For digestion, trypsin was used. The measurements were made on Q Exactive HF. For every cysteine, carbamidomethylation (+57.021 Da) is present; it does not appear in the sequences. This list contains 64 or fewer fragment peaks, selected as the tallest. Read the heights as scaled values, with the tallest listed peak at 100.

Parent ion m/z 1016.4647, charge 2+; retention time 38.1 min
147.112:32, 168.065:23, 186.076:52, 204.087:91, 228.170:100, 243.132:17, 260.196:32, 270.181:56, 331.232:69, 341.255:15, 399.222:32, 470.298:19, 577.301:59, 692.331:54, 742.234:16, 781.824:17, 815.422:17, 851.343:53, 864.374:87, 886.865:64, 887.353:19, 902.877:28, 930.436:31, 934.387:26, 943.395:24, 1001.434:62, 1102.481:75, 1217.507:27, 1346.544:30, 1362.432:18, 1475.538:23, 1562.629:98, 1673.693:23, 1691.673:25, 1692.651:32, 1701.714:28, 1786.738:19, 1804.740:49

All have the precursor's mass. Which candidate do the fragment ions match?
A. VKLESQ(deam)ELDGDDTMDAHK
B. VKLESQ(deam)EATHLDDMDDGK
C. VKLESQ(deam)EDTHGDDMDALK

C, i.e. VKLESQ(deam)EDTHGDDMDALK.

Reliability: probable
Annotation:
147.11	y1
260.20	y2
331.23	y3
577.30	y5
692.33	y6
864.37	y8
1001.43	y9
1102.48	y10
1217.51	y11
1346.54	y12
1562.63	y14
781.82	y14^2
1691.67	y15
1804.74	y16
902.88	y16^2
228.17	b2
341.26	b3
470.30	b4
815.42	b7
930.44	b8
1701.71	b15
851.34	b15^2
886.87	b16^2
943.40	b17^2
1786.74	y16-H2O
934.39	b17-H2O^2
1673.69	a15
243.13	internal LE